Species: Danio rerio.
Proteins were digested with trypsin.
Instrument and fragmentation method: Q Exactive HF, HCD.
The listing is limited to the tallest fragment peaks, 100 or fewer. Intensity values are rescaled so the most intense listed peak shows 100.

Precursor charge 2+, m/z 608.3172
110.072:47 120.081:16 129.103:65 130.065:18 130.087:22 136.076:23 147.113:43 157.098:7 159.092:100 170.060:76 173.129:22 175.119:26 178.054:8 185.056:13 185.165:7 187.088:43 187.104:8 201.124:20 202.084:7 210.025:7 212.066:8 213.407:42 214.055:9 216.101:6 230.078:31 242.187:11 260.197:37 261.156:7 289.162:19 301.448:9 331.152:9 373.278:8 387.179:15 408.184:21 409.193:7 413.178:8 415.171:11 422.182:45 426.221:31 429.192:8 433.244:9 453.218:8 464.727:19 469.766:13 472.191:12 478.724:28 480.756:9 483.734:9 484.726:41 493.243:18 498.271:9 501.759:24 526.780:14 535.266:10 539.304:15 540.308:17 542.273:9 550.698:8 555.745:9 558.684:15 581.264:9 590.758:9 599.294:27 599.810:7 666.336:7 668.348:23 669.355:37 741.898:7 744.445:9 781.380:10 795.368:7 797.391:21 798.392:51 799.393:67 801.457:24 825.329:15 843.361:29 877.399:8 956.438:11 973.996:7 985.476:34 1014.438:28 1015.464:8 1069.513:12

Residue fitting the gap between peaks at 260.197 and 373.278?
The gap amounts to 113.081; the matching residue is leucine or isoleucine (L/I) at residue mass 113.084.

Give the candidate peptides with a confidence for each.
1) YGGHGFSHILK - very high, 99%

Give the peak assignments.
110.072 Imm-H, 120.081 Imm-F, 129.103 y1-H2O, 130.087 y1-NH3, 136.076 Imm-Y, 147.113 y1, 242.187 y2-H2O, 260.197 y2, 373.278 y3, 387.179 a4, 413.178 b8-H2O 2+, 415.171 b4, 422.182 b8 2+, 429.192 int(HGFS), 469.766 y8 2+, 472.191 b5, 478.724 b9 2+, 498.271 y9 2+, 526.780 y10 2+, 535.266 b10 2+, 599.810 prec-NH3 2+, 744.445 y6, 801.457 y7, 825.329 b8-H2O, 843.361 b8, 956.438 b9, 1069.513 b10
Further peaks fit a co-eluting peptide: DNWEELHNR/2 at m/z 606.77, with 175.119 y1, 230.078 b2, 289.162 y2, 426.221 y3, 539.304 y4, 668.348 y5, 797.391 y6